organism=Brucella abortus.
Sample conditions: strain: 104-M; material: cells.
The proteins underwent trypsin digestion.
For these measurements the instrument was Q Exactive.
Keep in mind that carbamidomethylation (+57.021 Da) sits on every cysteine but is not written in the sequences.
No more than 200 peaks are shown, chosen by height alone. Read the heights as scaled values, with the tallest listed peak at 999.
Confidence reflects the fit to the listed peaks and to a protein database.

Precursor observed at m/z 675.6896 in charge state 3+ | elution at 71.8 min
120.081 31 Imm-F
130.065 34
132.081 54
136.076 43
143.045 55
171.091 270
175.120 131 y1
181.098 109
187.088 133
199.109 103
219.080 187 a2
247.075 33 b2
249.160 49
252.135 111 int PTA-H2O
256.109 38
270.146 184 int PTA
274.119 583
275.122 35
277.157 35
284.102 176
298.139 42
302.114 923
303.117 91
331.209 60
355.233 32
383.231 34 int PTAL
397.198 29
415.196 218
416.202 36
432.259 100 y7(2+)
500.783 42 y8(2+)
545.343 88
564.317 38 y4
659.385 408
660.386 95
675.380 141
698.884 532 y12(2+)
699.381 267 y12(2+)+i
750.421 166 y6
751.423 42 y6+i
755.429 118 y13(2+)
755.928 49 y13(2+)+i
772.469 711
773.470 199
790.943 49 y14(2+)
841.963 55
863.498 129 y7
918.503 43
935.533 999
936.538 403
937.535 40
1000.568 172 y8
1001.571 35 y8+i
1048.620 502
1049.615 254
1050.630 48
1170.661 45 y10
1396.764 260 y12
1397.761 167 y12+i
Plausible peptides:
1) DMPTALPEGLHLSVFLER | secure, 99%
Modified residues: none
Molecular formula: C91H145N23O27S
Monoisotopic mass: 2024.0401 Da
Matched intensity: 29%
Bond coverage: 10 of 17
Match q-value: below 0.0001
Protein: Porphobilinogen deaminase (hemC, Q57B08)
Protein positions: 91-108
Organism: Brucella abortus
Observed mass: 2024.047 Da
Likely co-fragmented peptide: DWLYLNLTGVR/2 at m/z 675.37, with b2 302.114, y3 331.209, b3 415.196, y5 545.343, y6 659.385, y7 772.469, y8 935.533, y9 1048.620